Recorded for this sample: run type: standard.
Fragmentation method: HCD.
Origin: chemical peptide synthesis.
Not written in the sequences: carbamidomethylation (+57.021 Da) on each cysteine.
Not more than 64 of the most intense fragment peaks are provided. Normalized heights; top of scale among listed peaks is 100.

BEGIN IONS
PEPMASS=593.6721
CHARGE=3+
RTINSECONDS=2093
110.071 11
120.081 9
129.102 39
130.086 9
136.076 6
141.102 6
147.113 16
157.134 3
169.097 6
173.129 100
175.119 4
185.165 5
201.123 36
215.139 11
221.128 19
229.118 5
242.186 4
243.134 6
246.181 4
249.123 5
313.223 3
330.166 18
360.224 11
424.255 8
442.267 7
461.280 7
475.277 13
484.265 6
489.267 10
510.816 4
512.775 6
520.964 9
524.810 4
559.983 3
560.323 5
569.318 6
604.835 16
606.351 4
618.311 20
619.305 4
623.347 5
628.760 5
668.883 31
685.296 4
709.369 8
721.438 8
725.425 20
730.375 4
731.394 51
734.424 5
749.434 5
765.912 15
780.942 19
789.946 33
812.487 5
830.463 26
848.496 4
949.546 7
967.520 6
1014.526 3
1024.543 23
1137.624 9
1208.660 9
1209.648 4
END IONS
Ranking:
#1 TVEIKAIGHVIEEGGVK, probability 99%
Calculated monoisotopic mass: 1777.9938 Da | Error: +0.4 ppm | Share of listed intensity explained: 77% | Observed mass: 1777.994 Da
Interpreted peaks: imm(H) at 110.07; y1-H2O at 129.10; y1-NH3 at 130.09; y1 at 147.11; a2 at 173.13; b2 at 201.12; EI-CO internal at 215.14; VE internal at 229.12; IK internal at 242.19; EI internal at 243.13; y2 at 246.18; IKA internal at 313.22; b3 at 330.17; y4 at 360.22; EIKA internal at 442.27; b9^2 at 475.28; y9^2 at 484.27; y5 at 489.27; y10^2 at 512.78; b10^2 at 524.81; y11^2 at 569.32; y12^2 at 604.84; y6 at 618.31; y13^2 at 668.88; y14^2 at 725.43; y7 at 731.39; y15-H2O^2 at 780.94; y15^2 at 789.95; b8 at 812.49; y8 at 830.46; b9 at 949.55; y9 at 967.52; y10 at 1024.54; y11 at 1137.62; y12 at 1208.66